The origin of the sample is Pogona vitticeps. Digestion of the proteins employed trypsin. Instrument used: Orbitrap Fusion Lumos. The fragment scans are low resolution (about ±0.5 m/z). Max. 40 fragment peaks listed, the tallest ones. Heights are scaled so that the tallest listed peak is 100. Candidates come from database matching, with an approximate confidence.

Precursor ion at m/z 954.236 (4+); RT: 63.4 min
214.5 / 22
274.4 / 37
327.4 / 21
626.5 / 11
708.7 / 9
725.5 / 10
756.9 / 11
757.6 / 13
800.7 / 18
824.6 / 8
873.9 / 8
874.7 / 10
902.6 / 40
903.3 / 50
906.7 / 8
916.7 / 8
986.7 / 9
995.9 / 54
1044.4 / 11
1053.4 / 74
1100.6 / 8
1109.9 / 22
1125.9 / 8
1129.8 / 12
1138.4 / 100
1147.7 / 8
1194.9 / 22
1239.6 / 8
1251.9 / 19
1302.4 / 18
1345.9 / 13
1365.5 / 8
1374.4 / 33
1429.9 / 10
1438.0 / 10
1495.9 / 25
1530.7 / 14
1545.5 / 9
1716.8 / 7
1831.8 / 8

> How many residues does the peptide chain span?
The peptide has 36 residues.

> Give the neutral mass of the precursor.
3812.915 Da, from (m/z − 1.00728) × 4.

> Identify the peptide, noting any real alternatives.
VNIIGEVVDQGSTNLGIDSVGFSPHAAIYSMRPDVR
Assignment confidence: firm

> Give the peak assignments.
214.5: b2; 274.4: y2; 327.4: b3; 626.5: b6; 708.7: y12²⁺ or b7-NH3; 725.5: b7; 800.7: y14²⁺; 824.6: b8; 873.9: y15²⁺; 902.6: y16²⁺; 916.7: y26³⁺; 986.7: y18-H2O²⁺; 995.9: y18²⁺; 1044.4: y19-H2O²⁺; 1053.4: y19²⁺; 1109.9: y20²⁺; 1125.9: y32³⁺; 1138.4: y21²⁺; 1194.9: y22²⁺; 1251.9: y23²⁺; 1302.4: y24²⁺; 1345.9: y25²⁺; 1365.5: y26-H2O²⁺; 1374.4: y26²⁺; 1495.9: y28²⁺ or y13-NH3; 1545.5: y29²⁺

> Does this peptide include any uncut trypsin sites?
None.

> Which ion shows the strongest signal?
m/z 1138.4 is identified as y21²⁺, representing the last 21 residues (GIDSVGFSPHAAIYSMRPDVR), charge 2+.

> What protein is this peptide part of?
Gamma-adducin isoform X1 (ADD3, A0A6J0SKV8), residues 192 to 227.